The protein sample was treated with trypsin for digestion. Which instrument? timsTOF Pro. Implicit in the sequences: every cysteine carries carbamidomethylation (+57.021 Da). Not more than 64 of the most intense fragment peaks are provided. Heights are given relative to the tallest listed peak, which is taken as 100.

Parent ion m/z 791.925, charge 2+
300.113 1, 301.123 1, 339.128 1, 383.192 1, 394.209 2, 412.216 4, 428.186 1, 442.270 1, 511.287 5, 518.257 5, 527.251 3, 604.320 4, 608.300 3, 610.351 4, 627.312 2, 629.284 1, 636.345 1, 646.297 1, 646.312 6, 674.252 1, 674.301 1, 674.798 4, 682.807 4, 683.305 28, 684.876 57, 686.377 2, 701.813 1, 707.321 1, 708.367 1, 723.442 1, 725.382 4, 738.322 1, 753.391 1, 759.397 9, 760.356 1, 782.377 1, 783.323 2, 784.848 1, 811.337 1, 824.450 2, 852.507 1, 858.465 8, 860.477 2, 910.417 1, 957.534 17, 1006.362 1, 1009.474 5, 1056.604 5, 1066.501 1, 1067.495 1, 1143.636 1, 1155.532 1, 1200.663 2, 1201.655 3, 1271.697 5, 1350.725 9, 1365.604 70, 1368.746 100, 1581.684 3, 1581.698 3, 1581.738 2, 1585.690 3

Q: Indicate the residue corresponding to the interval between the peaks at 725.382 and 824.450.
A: The residue mass of valine (V) is 99.068, which matches the gap of 99.068.

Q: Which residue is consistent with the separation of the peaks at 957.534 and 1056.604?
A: The match is valine (V): gap 99.070, residue mass 99.068.

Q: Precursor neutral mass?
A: 1581.835 Da, found by subtracting 1.00728 from the m/z and multiplying the difference by 2.

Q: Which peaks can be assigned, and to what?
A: y(14) at 1368.746, y(14)²⁺ at 684.876, y(9) at 957.534, y(14)-H2O at 1350.725, y(7) at 759.397, y(8) at 858.465, y(6) at 646.312, y(10) at 1056.604, y(13) at 1271.697, y(5) at 518.257, int. PAGSVV at 511.287, int. PAGSV at 412.216, b(8) at 725.382, b(7)-H2O at 608.300, y(12) at 1200.663, b(9) at 824.450, y(6)-NH3 at 629.284, y(13)²⁺ at 636.345, y(11) at 1143.636, b(4) at 383.192

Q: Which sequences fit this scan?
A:
  DVPAGSVVVLQGGEQK | near certain

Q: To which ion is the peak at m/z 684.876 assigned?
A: For m/z 684.876, the assignment is y(14)²⁺: the last 14 residues (PAGSVVVLQGGEQK), charge 2+.